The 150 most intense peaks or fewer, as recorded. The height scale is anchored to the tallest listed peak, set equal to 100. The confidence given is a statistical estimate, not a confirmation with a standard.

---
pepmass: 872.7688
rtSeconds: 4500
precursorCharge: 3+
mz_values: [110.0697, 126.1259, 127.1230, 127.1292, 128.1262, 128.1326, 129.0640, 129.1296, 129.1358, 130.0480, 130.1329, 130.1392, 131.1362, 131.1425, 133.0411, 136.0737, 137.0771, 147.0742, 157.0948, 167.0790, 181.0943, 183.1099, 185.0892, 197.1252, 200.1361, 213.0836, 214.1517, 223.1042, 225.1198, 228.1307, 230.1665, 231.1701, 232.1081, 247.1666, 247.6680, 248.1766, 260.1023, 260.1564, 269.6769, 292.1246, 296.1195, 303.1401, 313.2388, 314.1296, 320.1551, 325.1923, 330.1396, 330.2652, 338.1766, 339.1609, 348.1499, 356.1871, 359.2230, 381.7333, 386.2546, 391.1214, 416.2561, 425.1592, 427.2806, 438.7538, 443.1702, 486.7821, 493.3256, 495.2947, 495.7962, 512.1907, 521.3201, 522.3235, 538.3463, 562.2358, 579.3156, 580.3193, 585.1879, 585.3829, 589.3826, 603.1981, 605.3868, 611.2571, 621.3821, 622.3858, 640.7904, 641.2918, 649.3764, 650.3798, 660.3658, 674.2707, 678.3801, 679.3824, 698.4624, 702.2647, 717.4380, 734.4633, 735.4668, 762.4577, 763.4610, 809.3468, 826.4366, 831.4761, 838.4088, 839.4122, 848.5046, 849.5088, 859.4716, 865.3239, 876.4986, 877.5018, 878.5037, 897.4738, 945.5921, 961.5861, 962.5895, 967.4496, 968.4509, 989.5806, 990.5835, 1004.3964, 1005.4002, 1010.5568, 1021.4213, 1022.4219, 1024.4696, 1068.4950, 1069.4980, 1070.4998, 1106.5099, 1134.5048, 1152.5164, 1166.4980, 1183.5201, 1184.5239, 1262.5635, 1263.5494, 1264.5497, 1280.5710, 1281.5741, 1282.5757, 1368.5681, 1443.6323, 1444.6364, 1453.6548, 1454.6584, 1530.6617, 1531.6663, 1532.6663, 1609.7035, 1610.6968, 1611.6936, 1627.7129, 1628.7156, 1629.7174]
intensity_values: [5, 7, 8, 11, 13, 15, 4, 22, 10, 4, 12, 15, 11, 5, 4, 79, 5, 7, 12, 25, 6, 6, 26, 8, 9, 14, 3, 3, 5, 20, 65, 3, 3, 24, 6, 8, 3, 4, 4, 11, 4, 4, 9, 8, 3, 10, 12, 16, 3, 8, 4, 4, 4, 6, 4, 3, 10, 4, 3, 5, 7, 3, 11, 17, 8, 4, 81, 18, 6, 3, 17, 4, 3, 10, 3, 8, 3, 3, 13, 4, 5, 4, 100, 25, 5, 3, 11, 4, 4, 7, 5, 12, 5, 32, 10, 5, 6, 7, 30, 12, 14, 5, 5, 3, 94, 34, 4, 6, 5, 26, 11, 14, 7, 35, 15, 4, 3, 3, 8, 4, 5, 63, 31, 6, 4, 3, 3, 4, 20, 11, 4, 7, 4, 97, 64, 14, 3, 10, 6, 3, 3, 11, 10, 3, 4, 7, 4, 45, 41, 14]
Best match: K(tmt)YQLNLPSYPDTEC(cam)VYRLQ, firm
Modifications: a TMT 6/10/11-plex tag on K1 and carbamidomethylation on C14; Elemental formula: C115[13C]4H183N28[15N]O35S; Calculated mass: 2615.3257 Da; Precursor mass error: -15.7 ppm; Share of listed intensity explained: 87%; Cleavages seen: 17 of 18; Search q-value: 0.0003; Organism: Mus musculus; Observed mass: 2615.285 Da; Stretches of unproven order: K1-Y2
Annotated peaks: [(126.1259, "reporter ion"), (127.1230, "reporter ion"), (127.1292, "reporter ion"), (128.1262, "reporter ion"), (128.1326, "reporter ion"), (129.0640, "y1-H2O"), (129.1296, "reporter ion"), (129.1358, "reporter ion"), (130.1329, "reporter ion"), (130.1392, "reporter ion"), (131.1362, "reporter ion"), (131.1425, "reporter ion"), (133.0411, "Imm-C(cam)"), (136.0737, "Imm-Y"), (137.0771, "Imm-Y+i"), (147.0742, "y1"), (157.0948, "int PS-CO"), (167.0790, "int PS-H2O"), (185.0892, "int PS"), (200.1361, "int LN-CO"), (213.0836, "int PD"), (228.1307, "int LN"), (230.1665, "intact tag"), (231.1701, "intact tag+i"), (232.1081, "int C(cam)V-CO"), (260.1023, "int C(cam)V"), (260.1564, "y2"), (292.1246, "int YQ"), (296.1195, "int PDT-H2O"), (314.1296, "int PDT"), (325.1923, "b3²⁺"), (330.1396, "int PSY-H2O"), (330.2652, "a1"), (348.1499, "int PSY"), (356.1871, "int QLN"), (381.7333, "b4²⁺"), (391.1214, "int TEC(cam)"), (416.2561, "y3"), (438.7538, "b5²⁺"), (443.1702, "int PDTE"), (486.7821, "b6-NH3²⁺"), (493.3256, "a2"), (495.2947, "b6²⁺"), (495.7962, "b6²⁺+i"), (521.3201, "b2"), (522.3235, "b2+i"), (579.3156, "y4"), (580.3193, "y4+i"), (603.1981, "int PDTEC(cam)"), (621.3821, "a3"), (622.3858, "a3+i"), (640.7904, "y10²⁺"), (641.2918, "y10²⁺+i"), (649.3764, "b3"), (650.3798, "b3+i"), (678.3801, "y5"), (679.3824, "y5+i"), (702.2647, "int PDTEC(cam)V"), (734.4633, "a4"), (735.4668, "a4+i"), (762.4577, "b4"), (763.4610, "b4+i"), (838.4088, "y6"), (839.4122, "y6+i"), (848.5046, "a5"), (849.5088, "a5+i"), (859.4716, "b5-NH3"), (876.4986, "b5"), (877.5018, "b5+i"), (878.5037, "b5+2i"), (961.5861, "a6"), (962.5895, "a6+i"), (967.4496, "y7"), (968.4509, "y7+i"), (989.5806, "b6"), (990.5835, "b6+i"), (1068.4950, "y8"), (1069.4980, "y8+i"), (1070.4998, "y8+2i"), (1166.4980, "y9-NH3"), (1183.5201, "y9"), (1184.5239, "y9+i"), (1262.5635, "y10-H2O"), (1263.5494, "y10-NH3"), (1264.5497, "y10-NH3+i"), (1280.5710, "y10"), (1281.5741, "y10+i"), (1282.5757, "y10+2i"), (1443.6323, "y11"), (1444.6364, "y11+i"), (1530.6617, "y12"), (1531.6663, "y12+i"), (1532.6663, "y12+2i"), (1609.7035, "y13-H2O"), (1610.6968, "y13-NH3"), (1611.6936, "y13-NH3+i"), (1627.7129, "y13"), (1628.7156, "y13+i"), (1629.7174, "y13+2i")]

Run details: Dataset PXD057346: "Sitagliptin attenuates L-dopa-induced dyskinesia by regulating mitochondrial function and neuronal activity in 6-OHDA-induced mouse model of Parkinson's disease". This one is from Mus musculus. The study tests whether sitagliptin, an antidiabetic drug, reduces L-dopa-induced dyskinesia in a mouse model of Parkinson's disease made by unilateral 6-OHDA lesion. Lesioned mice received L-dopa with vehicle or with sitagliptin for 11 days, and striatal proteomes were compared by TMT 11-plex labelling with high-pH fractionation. Sample conditions: run type: fraction series; material: striatum; mixed conditions: vehicle + L-dopa and sitagliptin + L-dopa; fraction: fraction 03. The enzyme used for digestion was trypsin. Mass spectrometer Orbitrap Exploris 240, fragmentation HCD.